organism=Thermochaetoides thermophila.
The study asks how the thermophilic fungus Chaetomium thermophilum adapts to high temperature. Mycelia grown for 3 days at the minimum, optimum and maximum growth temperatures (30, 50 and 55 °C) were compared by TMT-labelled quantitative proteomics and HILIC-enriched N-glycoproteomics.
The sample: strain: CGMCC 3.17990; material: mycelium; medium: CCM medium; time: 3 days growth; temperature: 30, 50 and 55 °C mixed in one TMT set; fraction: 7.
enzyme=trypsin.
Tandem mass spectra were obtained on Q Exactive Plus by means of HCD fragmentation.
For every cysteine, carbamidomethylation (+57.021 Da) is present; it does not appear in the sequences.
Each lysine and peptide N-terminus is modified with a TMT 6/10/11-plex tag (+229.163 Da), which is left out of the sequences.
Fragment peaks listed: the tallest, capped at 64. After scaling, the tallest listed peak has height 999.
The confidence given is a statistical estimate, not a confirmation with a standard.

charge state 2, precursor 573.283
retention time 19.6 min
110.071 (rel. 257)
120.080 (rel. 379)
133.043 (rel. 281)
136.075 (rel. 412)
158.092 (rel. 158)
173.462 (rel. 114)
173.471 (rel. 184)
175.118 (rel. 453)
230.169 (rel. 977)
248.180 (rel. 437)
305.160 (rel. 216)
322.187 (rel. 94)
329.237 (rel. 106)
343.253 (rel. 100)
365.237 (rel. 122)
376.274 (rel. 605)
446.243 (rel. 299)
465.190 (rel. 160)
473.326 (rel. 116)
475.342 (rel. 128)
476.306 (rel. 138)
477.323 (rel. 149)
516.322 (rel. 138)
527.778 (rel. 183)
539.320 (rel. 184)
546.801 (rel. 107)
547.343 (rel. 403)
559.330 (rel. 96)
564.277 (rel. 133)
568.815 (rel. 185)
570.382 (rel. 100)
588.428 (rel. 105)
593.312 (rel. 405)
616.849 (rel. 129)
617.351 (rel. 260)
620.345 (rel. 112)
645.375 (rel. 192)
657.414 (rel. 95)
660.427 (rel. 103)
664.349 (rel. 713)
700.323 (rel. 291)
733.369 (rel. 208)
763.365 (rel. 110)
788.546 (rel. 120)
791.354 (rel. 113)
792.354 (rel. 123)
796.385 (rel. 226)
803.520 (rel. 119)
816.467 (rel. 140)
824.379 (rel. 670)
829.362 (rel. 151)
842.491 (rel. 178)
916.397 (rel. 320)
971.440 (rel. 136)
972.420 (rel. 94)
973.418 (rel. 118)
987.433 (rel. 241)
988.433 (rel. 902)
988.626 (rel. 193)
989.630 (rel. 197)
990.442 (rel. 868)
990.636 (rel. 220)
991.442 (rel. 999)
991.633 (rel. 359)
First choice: SEFACFR (confident, 99%)
Modified residues: only the fixed ones
Molecular formula: C48[13C]4H77N12[15N]O14S
Calculated monoisotopic mass: 1144.5538 Da
Backbone bonds with an ion: 6 of 6
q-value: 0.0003
Organism: Chaetomium thermophilum
Stretches of unproven order: none
Assigned peaks: y1 175.118, y2 322.187, y5 700.323, y6 829.362, b2 446.243, b3 593.312, b4 664.349, b5 824.379, b6 971.440, y1-NH3 158.092, y2-NH3 305.160, y3-NH3 465.190, a5 796.385, precursor-H2O++ 564.277, F immonium 120.080, C(cam) immonium 133.043, cleaved tag 230.169